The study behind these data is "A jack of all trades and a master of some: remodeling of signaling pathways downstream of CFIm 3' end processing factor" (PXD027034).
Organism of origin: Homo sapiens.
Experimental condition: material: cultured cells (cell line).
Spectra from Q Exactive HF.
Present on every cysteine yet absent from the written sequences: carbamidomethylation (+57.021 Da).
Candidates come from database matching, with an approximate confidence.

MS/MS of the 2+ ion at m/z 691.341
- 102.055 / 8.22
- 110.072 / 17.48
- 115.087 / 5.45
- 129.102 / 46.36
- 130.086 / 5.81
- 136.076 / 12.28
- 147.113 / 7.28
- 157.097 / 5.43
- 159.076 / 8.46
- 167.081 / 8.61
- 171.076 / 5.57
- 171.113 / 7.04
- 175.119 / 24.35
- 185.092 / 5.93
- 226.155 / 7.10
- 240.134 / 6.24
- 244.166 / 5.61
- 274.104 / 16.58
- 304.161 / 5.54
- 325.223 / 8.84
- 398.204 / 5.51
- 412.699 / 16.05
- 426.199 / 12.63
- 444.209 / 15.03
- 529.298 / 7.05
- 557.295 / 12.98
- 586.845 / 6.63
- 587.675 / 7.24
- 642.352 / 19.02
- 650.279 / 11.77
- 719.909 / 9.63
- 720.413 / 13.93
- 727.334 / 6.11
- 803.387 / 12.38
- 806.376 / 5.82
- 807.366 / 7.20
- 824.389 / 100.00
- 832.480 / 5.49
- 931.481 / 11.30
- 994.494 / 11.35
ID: GIS(+79.97)IKLQEEER
Estimated confidence: 0.98
PTMs: phosphorylation on S3
Matched intensity: 21%
Source protein: Small ribosomal subunit protein eS17 (RPS17, P08708)
Taxon: Homo sapiens
Order not fixed by the main ion series: G1-I2, S3-I4, L6-E9
Fragment annotation:
y1	175.119
y2	304.161
y6	803.387
y7	931.481
b2	171.113
y9-98^2	557.295
b3-98	240.134
prec-98^2	642.352
imm(E)	102.055
Probably co-isolated: TGDLGIPPNPEDR, 2+, precursor 690.84. Ions: b2 159.076, b3 274.104, b5 444.209, y6 727.334, y7 824.389, y9 994.494